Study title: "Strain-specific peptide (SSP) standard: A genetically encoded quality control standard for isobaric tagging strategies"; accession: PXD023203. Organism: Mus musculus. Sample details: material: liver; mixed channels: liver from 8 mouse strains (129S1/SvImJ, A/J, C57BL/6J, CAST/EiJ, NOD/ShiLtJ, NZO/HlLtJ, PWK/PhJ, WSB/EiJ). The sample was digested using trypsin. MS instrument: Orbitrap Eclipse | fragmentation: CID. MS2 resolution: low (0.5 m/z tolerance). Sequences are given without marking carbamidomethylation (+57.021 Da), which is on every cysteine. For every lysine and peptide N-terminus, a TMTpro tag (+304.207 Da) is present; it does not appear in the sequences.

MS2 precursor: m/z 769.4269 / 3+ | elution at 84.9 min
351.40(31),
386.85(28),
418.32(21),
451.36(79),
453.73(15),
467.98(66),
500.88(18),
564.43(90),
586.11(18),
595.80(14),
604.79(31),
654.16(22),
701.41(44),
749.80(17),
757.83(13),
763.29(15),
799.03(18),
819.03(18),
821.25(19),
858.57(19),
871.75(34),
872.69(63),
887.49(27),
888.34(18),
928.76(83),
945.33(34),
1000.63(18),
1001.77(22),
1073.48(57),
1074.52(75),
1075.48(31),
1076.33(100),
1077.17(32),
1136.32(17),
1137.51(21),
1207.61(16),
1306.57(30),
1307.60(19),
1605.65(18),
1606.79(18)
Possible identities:
#1 ICDQISDAVLDAHLK [high]
Mods: only the fixed ones
Chemical formula: C88[13C]14H170N22[15N]4O31S
Calculated monoisotopic mass: 2305.2597 Da
Cleavages seen: 11 of 14
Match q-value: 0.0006
Source protein: S-adenosylmethionine synthase isoform type-1 (Mat1a, Q91X83)
Precursor neutral mass: 2305.259 Da
Residues the ladder does not order: C2-Q4, S6-D7
Peak labels: y3++ at 351.40 | y4++ at 386.85 | b1+ at 418.32 | y1+ at 451.36 | b5++ at 467.98 | y6++ at 500.88 | y2+ at 564.43 | y8++ at 586.11 | b8++ at 604.79 | b9++ at 654.16 | y3+ at 701.41 | b4+ at 821.25 | b13++ at 871.75 | y5+ at 887.49 | y5+ isotope at 888.34 | b14++ at 928.76 | y14++ at 945.33 | y6+ at 1000.63 | b7+ at 1136.32 | b8+ at 1207.61 | b9+ at 1306.57 | b9+ isotope at 1307.60 | b12+ at 1605.65 | b12+ isotope at 1606.79